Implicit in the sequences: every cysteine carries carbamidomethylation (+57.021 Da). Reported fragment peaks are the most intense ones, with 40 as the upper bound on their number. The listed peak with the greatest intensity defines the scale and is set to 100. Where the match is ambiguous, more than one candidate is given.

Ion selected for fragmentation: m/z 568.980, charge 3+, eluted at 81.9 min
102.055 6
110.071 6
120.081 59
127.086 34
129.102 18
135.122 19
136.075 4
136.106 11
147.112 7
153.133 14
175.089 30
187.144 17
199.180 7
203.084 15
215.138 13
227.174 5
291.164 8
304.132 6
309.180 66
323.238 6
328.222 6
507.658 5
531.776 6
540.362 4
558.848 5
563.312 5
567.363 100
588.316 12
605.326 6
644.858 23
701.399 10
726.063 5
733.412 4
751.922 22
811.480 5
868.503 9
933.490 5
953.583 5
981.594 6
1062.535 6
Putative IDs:
1) AMTILLEEAKAKDSGK | 90%
PTMs: none | Calculated monoisotopic mass: 1703.9128 Da | Backbone bonds with an ion: 10 of 15 | Organism: Homo sapiens | Observed mass: 1703.918 Da | Order taken from the database: A1-M2, E8-A9, A11-D13, S14-G15
Matched peaks: 102.055: imm(E), 129.102: y1-H2O, 147.112: y1, 175.089: a2, 203.084: b2, 291.164: y3, 304.132: b3, 328.222: TIL internal, 531.776: y10++, 588.316: y11++, 605.326: y6, 644.858: y12++, 701.399: y13++, 733.412: y7, 751.922: y14++, 933.490: y9, 1062.535: y10

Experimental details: Sample: Homo sapiens. The digest was prepared with trypsin. Which fragmentation method? HCD.